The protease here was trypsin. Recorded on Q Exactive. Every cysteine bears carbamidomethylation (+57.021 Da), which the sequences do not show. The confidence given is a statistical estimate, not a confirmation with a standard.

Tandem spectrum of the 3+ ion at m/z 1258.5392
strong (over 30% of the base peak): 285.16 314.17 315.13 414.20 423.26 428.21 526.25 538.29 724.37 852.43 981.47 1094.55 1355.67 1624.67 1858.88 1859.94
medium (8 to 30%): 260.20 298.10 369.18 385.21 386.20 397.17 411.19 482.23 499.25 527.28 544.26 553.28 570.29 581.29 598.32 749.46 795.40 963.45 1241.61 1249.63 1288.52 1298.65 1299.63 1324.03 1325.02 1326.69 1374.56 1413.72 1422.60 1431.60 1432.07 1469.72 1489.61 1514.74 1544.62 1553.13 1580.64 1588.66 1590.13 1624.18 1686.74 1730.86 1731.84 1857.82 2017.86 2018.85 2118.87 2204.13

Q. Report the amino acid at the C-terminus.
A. K = lysine.

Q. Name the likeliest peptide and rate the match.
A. VNAELAAEDLTACCHTCGNGCNGGFLEGAWDYLK
Probability: 99%

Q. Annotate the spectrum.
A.
m/z 260.20: y2 +LK
m/z 423.26: y3 +Y
m/z 538.29: y4 +D
m/z 724.37: y5 +W
m/z 795.40: y6 +A
m/z 852.43: y7 +G
m/z 981.47: y8 +E
m/z 1094.55: y9 +L
m/z 1241.61: y10 +F
m/z 1298.65: y11 +G
m/z 1355.67: y12 +G
m/z 1469.72: y13 +N
m/z 1686.74: y15 +GC
m/z 1857.82: y17 +GN
m/z 2017.86: y18 +C
m/z 2118.87: y19 +T
m/z 1288.52: y22²⁺ +CCH
m/z 1324.03: y23²⁺ +A
m/z 1374.56: y24²⁺ +T
m/z 1553.13: y27²⁺ +EDL
m/z 1588.66: y28²⁺ +A
m/z 1624.18: y29²⁺ +A
m/z 285.16: b3 +VNA
m/z 414.20: b4 +E
m/z 527.28: b5 +L
m/z 598.32: b6 +A
m/z 963.45: y8-H2O
m/z 482.23: y8-H2O²⁺
m/z 1422.60: y25-NH3²⁺
m/z 1544.62: y27-NH3²⁺
m/z 397.17: b4-NH3
m/z 581.29: b6-NH3
m/z 386.20: a4
m/z 314.17: internal-AEL
m/z 315.13: internal-NAE
m/z 385.21: internal-AELA
m/z 428.21: internal-NAEL
m/z 1624.67: y29²⁺ 13C